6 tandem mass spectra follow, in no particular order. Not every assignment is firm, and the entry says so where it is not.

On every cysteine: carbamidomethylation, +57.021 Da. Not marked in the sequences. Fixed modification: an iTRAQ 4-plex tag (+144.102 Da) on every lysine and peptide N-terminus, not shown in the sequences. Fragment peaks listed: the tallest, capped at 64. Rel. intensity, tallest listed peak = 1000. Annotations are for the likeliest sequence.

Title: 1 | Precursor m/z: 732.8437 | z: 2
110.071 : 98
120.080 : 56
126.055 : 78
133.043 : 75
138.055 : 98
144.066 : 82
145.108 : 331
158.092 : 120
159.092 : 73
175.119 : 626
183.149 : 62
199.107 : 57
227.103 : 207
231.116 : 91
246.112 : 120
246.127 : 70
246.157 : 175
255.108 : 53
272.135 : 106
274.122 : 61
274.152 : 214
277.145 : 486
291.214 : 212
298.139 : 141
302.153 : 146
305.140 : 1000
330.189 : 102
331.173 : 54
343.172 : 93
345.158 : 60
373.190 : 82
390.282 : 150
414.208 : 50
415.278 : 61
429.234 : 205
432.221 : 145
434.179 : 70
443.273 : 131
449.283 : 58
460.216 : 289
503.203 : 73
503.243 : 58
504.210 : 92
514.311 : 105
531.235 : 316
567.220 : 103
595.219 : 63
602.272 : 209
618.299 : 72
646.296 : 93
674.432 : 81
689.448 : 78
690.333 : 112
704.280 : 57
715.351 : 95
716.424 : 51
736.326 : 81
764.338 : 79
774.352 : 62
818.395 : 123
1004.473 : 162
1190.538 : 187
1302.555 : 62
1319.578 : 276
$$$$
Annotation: no assignments
Proposed peptide: none found

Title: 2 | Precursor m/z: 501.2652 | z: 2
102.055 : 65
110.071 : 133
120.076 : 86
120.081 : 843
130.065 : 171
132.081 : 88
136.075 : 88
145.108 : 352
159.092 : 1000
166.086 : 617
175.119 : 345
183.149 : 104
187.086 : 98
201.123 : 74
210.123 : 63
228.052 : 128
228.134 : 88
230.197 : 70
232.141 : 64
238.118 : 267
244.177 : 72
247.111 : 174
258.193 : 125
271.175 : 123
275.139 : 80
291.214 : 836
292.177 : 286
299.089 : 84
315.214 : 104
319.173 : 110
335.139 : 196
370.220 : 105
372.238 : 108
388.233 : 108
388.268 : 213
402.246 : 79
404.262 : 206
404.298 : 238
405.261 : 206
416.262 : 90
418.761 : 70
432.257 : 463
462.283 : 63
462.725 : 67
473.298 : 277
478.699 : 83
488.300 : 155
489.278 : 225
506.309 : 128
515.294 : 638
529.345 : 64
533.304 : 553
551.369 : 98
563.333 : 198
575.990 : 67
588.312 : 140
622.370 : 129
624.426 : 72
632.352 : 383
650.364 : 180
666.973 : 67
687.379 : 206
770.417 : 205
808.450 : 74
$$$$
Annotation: no assignments
Proposed peptide: no confident match

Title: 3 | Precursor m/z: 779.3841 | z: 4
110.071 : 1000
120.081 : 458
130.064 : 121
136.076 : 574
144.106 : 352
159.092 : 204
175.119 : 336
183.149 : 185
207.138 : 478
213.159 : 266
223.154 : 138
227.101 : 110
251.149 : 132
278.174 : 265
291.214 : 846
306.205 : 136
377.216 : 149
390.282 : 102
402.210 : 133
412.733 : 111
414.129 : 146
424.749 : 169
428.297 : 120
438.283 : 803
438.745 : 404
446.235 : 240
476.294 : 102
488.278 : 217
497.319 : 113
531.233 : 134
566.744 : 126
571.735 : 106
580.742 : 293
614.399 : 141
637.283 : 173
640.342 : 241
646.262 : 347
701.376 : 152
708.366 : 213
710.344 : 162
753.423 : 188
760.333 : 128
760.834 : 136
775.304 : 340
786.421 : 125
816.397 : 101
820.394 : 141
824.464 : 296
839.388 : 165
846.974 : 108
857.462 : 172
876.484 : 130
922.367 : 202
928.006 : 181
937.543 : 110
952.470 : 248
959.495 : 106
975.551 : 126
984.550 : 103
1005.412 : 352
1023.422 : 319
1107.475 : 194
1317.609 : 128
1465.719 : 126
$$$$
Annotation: no assignments
Proposed peptide: none found

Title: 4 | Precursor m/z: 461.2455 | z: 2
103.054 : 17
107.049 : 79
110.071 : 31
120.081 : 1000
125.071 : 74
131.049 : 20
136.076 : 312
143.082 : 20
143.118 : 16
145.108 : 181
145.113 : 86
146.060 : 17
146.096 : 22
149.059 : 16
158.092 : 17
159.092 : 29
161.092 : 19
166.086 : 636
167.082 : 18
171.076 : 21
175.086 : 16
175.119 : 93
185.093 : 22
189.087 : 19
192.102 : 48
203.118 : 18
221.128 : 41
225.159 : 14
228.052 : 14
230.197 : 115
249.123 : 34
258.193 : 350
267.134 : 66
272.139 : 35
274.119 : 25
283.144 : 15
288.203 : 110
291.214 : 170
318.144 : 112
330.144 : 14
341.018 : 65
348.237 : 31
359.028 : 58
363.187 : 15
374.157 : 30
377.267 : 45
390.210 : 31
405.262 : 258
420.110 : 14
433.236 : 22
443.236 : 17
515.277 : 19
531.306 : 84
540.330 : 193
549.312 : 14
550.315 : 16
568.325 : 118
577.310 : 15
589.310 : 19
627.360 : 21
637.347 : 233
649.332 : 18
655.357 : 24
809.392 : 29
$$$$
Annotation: no assignments
Proposed peptide: no peptide assigned

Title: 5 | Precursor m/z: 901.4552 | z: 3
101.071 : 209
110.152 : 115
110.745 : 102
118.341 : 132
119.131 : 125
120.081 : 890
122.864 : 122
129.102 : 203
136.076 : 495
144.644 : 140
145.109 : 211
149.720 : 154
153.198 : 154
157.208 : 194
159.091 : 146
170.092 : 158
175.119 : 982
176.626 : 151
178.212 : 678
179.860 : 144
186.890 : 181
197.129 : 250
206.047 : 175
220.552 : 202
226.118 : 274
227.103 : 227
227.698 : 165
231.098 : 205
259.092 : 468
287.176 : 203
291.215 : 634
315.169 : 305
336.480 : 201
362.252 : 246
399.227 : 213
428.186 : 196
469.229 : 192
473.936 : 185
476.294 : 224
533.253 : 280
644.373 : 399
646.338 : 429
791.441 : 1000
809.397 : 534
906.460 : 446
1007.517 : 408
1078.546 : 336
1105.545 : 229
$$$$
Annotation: no assignments
Proposed peptide: unassigned

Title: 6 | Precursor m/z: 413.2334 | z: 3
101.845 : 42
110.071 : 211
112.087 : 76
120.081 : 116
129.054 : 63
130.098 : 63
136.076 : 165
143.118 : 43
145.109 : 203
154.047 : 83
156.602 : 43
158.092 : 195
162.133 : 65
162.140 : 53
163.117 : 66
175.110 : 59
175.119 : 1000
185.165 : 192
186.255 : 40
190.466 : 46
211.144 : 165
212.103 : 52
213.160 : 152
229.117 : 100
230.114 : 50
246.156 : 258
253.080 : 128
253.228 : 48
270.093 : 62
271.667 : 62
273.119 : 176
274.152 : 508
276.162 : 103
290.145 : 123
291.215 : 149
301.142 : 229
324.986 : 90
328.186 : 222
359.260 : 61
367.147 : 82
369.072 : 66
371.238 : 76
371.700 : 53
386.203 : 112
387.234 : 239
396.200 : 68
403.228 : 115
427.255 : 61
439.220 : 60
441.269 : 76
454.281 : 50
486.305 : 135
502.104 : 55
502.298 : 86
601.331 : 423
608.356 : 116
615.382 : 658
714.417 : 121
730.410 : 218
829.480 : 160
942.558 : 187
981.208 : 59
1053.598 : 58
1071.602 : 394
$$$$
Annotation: no assignments
Proposed peptide: none found

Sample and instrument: The sample derives from Mus musculus. Experimental condition: material: sperm; itraq mix: Cmtm4 knockout and wild type. Enzymatic digestion was performed using trypsin. These spectra were measured on Q Exactive.